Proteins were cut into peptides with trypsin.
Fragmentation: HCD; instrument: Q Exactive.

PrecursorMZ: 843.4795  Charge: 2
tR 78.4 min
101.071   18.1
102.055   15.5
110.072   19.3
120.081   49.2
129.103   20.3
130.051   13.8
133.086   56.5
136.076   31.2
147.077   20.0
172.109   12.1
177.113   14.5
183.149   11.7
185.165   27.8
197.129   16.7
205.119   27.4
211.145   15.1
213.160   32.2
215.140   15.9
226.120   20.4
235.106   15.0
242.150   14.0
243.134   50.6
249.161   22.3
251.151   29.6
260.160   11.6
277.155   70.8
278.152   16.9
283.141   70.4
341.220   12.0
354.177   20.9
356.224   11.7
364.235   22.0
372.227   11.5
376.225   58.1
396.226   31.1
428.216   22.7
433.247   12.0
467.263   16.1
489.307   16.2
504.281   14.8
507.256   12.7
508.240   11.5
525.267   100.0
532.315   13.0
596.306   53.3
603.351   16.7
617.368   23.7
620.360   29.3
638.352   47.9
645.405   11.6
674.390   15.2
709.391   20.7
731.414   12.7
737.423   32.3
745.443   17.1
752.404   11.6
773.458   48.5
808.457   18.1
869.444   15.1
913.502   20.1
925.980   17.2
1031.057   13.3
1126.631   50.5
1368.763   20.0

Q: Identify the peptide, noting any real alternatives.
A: YLVLQGVAPGQLELVS - 0.99

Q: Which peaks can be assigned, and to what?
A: y2 at 205.12 | y9 at 913.50 | b2 at 277.16 | b3 at 376.23 | b4 at 489.31 | b5 at 617.37 | b6 at 674.39 | b7 at 773.46 | b11 at 1126.63 | b13 at 1368.76 | a2 at 249.16 | APG internal at 226.12 | PGQ internal at 283.14 | VLQ internal at 341.22 | APGQ internal at 354.18 | PGQL internal at 396.23 | GQLE internal at 428.22 | PGQLE internal at 525.27 | PGQLEL internal at 638.35 | imm(Q) at 101.07 | imm(E) at 102.06 | imm(Y) at 136.08

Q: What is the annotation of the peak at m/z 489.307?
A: m/z 489.307 is identified as b4, representing the first 4 residues (YLVL), charge 1+.

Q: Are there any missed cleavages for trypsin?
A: No site was missed.

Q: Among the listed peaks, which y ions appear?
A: y2 and y9.